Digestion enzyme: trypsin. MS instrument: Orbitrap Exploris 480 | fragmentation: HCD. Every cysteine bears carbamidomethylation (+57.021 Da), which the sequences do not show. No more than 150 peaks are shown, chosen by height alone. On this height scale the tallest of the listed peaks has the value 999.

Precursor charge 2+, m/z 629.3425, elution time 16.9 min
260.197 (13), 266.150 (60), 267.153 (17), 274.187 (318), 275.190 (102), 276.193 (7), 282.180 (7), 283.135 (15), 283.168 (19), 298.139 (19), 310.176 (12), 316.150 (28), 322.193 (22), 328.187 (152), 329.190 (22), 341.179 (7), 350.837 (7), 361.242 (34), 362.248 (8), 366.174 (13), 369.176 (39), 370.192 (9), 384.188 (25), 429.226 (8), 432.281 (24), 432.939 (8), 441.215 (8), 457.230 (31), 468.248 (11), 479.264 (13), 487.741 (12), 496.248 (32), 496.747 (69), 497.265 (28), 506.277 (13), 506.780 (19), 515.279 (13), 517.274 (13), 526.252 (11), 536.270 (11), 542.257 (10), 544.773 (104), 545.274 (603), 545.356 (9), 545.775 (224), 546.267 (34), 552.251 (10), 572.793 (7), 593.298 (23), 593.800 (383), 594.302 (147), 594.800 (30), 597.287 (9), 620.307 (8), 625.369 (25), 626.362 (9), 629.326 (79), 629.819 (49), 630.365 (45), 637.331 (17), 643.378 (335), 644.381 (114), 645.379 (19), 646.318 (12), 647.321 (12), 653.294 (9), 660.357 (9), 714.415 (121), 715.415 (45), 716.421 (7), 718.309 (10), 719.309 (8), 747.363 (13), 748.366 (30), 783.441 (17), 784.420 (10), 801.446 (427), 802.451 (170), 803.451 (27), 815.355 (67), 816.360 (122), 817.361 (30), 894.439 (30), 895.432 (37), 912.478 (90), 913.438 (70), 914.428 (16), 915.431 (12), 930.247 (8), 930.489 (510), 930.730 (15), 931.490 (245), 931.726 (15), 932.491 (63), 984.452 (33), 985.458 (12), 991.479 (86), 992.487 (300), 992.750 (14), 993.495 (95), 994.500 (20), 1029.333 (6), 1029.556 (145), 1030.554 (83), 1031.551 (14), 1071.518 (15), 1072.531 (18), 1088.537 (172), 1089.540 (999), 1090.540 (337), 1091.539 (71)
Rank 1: DLVESAPNATLK (confidence 90%)
PTMs: none
Error: +7.3 ppm
Share of listed intensity explained: 35%
Bond coverage: 8 of 11
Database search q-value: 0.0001
Neutral mass: 1256.670 Da
Matched peaks: 930.489 y9, 801.446 y8, 643.378 y6, 931.490 y9 M+1, 802.451 y8 M+1, 328.187 b3, 1029.556 y10, 714.415 y7, 644.381 y6 M+1, 912.478 y9-H2O, 1030.554 y10 M+1, 932.491 y9 M+2, 715.415 y7 M+1, 361.242 y3, 457.230 b4, 316.150 int. VES, 803.451 y8 M+2, 384.188 int. PNAT, 625.369 y6-H2O, 432.281 y4, 329.190 b3 M+1, 322.193 y6^2+, 645.379 y6 M+2, 298.139 int. VES-H2O, 783.441 y8-H2O, 1031.551 y10 M+2, 260.197 y2, 506.277 y10-H2O^2+, 515.279 y10^2+, 310.176 b3-H2O, 526.252 b5-H2O, 784.420 y8-NH3, 597.287 b6-H2O, 362.248 y3 M+1, 716.421 y7 M+2
Probably mixed in: APPPFTEQDVR/2 at m/z 628.82, with 266.150 b3, 274.187 y2, 517.274 y4, 646.318 y5, 747.363 y6, 991.479 y8, 1088.537 y9